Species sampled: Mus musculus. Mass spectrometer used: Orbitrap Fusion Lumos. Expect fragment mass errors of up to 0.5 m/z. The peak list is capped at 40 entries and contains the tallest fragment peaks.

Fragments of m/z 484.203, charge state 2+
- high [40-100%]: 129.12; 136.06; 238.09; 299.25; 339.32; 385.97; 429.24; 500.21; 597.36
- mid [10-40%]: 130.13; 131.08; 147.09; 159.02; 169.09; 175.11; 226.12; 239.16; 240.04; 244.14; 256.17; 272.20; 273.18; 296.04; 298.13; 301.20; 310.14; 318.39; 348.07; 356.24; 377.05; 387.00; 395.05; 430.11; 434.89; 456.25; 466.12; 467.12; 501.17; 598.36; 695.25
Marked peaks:
175.11 → y1 +R
159.02 → b2 +SA
244.14 → y2-H3PO4
301.20 → y3-H3PO4
429.24 → y5-H3PO4
500.21 → y6-H3PO4
597.36 → y7-H3PO4
356.24 → y8-H3PO4²⁺
256.17 → b3-NH3
131.08 → a2
695.25 → y7 or b9-H3PO4
430.11 → y5-H3PO4 iso1
501.17 → y6-H3PO4 iso1
Proposed sequence: SANPAGAGS(ph)R (prob. 0.99)
Mods: phosphorylation on S9
Formula: C34H59N14O17P
Monoisotopic mass: 966.3920 Da
Explained intensity: 35%
Cleavages seen: 2 of 9
Species: Mus musculus
Measured neutral mass: 966.391 Da
Stretches of unproven order: S1-A2, N3-S9